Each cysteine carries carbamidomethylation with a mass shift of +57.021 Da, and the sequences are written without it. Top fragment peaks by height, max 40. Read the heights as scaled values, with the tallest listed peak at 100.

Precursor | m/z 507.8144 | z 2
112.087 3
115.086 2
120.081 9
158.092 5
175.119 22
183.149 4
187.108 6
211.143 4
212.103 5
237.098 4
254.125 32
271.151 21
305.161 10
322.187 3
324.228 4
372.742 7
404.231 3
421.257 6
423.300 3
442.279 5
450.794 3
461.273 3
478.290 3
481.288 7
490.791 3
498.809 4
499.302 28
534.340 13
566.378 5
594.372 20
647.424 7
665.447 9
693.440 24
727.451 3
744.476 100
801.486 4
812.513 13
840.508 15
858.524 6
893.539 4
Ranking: {"RPVLQVFR": "80%", "RPVQLVFR": "15%"}
Two adjacent residues could be the other way round.
Observed mass: 1013.614 Da
Identified fragments (top candidate): Imm-R-NH3 = 112.087, Imm-F = 120.081, y1-NH3 = 158.092, y1 = 175.119, y2-NH3 = 305.161, y2 = 322.187, y3-NH3 = 404.231, y3 = 421.257, prec-H2O^2 = 498.809, prec-NH3^2 = 499.302, a5 = 566.378, b5 = 594.372, a6 = 665.447, b6 = 693.440, a7 = 812.513, b7 = 840.508, y7 = 858.524

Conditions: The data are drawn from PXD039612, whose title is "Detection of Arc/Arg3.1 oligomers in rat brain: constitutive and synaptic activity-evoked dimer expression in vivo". This sample is of Rattus norvegicus origin. The study asks whether Arc/Arg3.1 forms oligomers in mammalian brain, using in situ crosslinking, Arc immunoprecipitation and SDS-PAGE. Gel bands matching Arc monomer, dimer or oligomer sizes were excised and analysed by LC-MS/MS to confirm Arc in them. Dentate gyrus tissue after LTP induction in rats was compared with contralateral control tissue by immunoblotting. The digesting enzyme was trypsin. The instrument was Orbitrap Exploris 480, and the fragmentation method was HCD.